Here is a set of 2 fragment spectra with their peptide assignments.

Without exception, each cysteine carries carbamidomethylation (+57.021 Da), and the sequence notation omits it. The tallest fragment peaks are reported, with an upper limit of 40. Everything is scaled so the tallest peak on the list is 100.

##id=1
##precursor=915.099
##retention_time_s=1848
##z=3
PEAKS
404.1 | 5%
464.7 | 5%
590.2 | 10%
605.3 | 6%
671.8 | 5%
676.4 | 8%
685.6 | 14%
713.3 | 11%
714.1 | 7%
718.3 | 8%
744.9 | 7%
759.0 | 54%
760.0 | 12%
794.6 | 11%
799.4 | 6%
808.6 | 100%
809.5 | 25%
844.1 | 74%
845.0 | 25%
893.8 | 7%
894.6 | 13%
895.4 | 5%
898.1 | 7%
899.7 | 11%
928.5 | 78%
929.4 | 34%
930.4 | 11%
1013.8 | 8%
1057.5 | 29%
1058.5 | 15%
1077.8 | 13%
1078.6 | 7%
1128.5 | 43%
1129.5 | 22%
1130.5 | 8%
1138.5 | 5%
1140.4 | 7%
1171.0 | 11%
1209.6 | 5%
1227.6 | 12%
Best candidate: AAFETRPHDIACFVAEPIQGEGGDR - probable, 90%
Protein's organism: Mycobacterium tuberculosis
Peak assignments:
808.6  b14^2
928.5  y9
844.1  b15^2
759.0  b13^2
1128.5  y11
929.4  y9 13C
1057.5  y10
1129.5  y11 13C
1058.5  y10 13C
685.6  b12^2
1077.8  b19^2
1171.0  b21^2
794.6  y15-H2O^2
899.7  b16-H2O^2
590.2  y6
718.3  y7
1013.8  b18^2
676.4  b6
799.4  b14-H2O^2
1138.5  b10
464.7  y9^2
1209.6  b11
404.1  y4

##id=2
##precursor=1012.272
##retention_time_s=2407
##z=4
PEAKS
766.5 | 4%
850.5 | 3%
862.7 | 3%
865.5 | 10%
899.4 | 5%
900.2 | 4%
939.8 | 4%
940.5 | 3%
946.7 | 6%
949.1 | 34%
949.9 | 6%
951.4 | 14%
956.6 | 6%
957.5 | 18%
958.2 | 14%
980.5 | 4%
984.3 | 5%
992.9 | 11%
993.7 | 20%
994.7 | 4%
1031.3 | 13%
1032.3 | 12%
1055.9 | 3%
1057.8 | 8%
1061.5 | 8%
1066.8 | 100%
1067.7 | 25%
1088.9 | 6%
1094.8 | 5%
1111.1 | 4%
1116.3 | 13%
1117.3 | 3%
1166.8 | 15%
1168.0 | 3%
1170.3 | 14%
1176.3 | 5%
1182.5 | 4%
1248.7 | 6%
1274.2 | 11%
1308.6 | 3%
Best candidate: LNPDVNLVDTLNGGEYTVFAPTNAAFDKLPAATIDQLK - probable, 90%
Protein's organism: Mycobacterium tuberculosis
Peak assignments:
1066.8  y20^2
957.5  y18^2
1166.8  y22^2
1170.3  y33^3
1116.3  y21^2
992.9  y19^2
865.5  b8
956.6  y9
766.5  b7
980.5  b9
1308.6  b12

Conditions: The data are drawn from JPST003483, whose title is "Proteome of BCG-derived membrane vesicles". This one is from Mycobacterium tuberculosis variant bovis BCG. The proteomes of membrane vesicles (extracellular vesicles) from Mycobacterium bovis BCG were compared between two culture conditions: static culture in Sauton's medium, used for vaccine production, and planktonic culture in Mueller-Hinton II broth. Two samples came from each condition. Enzymatic digestion was performed using trypsin. MS/MS acquired on LTQ Orbitrap Velos Pro. Fragment tolerance: 0.5 m/z.